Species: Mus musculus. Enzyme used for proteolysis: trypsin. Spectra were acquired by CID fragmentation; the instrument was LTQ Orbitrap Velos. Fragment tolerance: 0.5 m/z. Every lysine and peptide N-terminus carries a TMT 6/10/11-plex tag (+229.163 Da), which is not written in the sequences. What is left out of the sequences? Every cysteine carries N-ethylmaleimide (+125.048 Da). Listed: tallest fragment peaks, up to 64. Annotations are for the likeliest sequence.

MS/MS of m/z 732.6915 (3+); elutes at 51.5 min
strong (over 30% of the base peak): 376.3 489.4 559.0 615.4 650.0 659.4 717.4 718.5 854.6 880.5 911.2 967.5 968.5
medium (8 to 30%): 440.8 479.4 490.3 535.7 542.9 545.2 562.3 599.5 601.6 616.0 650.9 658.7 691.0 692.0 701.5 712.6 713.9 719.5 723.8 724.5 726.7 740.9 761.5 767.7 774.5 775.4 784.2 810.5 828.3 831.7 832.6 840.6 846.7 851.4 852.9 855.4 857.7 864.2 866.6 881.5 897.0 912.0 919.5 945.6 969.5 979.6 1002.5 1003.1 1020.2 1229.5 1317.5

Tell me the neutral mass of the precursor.
Evaluating 3 × (m/z − 1.00728) gives 2195.053 Da.

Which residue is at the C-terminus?
Lysine (K).

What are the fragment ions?
376.3 = y1 | 440.8 = y4++ | 489.4 = y2 | 559.0 = b6++ | 615.4 = b7++ | 650.0 = b8-H2O++ | 658.7 = b8++ | 717.4 = y3 | 726.7 = precursor-H2O+++ | 774.5 = b4 | 854.6 = b10++ | 880.5 = y4 | 881.5 = y4 iso1 | 911.2 = b11++ | 967.5 = y5 | 968.5 = y5 iso1 | 1229.5 = b7

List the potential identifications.
* HYEDNCISYCIK (confidence 0.99)

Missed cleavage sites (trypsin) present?
No.